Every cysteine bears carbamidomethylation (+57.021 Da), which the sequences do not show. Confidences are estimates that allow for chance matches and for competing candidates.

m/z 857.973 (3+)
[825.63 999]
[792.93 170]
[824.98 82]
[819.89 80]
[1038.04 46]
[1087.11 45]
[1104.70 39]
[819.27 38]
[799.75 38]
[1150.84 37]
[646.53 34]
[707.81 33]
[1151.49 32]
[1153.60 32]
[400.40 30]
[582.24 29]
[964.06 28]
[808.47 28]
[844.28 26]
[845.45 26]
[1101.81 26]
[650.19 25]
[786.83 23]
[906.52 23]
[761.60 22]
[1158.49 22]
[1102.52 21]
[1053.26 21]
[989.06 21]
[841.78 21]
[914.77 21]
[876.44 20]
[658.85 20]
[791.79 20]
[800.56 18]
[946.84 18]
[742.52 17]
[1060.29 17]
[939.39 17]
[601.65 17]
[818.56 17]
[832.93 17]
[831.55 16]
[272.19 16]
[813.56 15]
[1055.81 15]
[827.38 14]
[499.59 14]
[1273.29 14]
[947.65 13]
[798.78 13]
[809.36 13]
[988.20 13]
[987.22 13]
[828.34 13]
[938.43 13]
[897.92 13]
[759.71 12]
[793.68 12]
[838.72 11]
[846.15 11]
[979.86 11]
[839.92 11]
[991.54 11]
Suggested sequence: HEAEDCKFS(ph)DDS(ph)DDDFVQPR (prob. 0.99)
Modifications: phosphorylation on S9 and phosphorylation on S12
Monoisotopic mass: 2570.8935 Da
Matched intensity: 57%
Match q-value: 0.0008
Protein match: Transcription intermediary factor 1-alpha (Trim24, Q64127)
Location: 1018-1037
Precursor neutral mass: 2570.897 Da
Order not shown by the fragments: H1-E2, A3-D5, C6-D11, S12-D13, F16-V17, Q18-R20
Peak annotations:
[825.63 999] "precursor-H3PO4+++"
[792.93 170] "unassigned"
[824.98 82] "unassigned"
[819.89 80] "unassigned"
[1038.04 46] "b17-H3PO4++"
[1087.11 45] "b17++"
[1104.70 39] "y18-H3PO4++"
[819.27 38] "unassigned"
[799.75 38] "b13-H3PO4++"
[1150.84 37] "unassigned"
[646.53 34] "y5"
[707.81 33] "b11++"
[1151.49 32] "unassigned"
[1153.60 32] "y18++"
[400.40 30] "y3"
[582.24 29] "b5"
[964.06 28] "b15++"
[808.47 28] "unassigned"
[844.28 26] "unassigned"
[845.45 26] "unassigned"
[1101.81 26] "unassigned"
[650.19 25] "unassigned"
[786.83 23] "unassigned"
[906.52 23] "b14++"
[761.60 22] "y6"
[1158.49 22] "y9"
[1102.52 21] "unassigned"
[1053.26 21] "unassigned"
[989.06 21] "unassigned"
[841.78 21] "unassigned"
[914.77 21] "b15-H3PO4++"
[876.44 20] "y7"
[658.85 20] "b11-H3PO4++"
[791.79 20] "unassigned"
[800.56 18] "unassigned"
[946.84 18] "unassigned"
[742.52 17] "unassigned"
[1060.29 17] "unassigned"
[939.39 17] "unassigned"
[601.65 17] "unassigned"
[818.56 17] "unassigned"
[832.93 17] "unassigned"
[831.55 16] "unassigned"
[272.19 16] "unassigned"
[813.56 15] "unassigned"
[1055.81 15] "unassigned"
[827.38 14] "unassigned"
[499.59 14] "unassigned"
[1273.29 14] "unassigned"
[947.65 13] "unassigned"
[798.78 13] "unassigned"
[809.36 13] "unassigned"
[988.20 13] "unassigned"
[987.22 13] "unassigned"
[828.34 13] "unassigned"
[938.43 13] "unassigned"
[897.92 13] "unassigned"
[759.71 12] "unassigned"
[793.68 12] "unassigned"
[838.72 11] "unassigned"
[846.15 11] "unassigned"
[979.86 11] "unassigned"
[839.92 11] "unassigned"
[991.54 11] "unassigned"

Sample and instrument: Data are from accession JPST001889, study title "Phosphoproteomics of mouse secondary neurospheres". Species sampled: Mus musculus. Conditions of this sample: material: secondary neurospheres (neural stem cells). Peptides were produced with trypsin as the protease. Note that the instrument was LTQ Orbitrap. Fragments were measured at unit resolution, so match them within 0.5 m/z.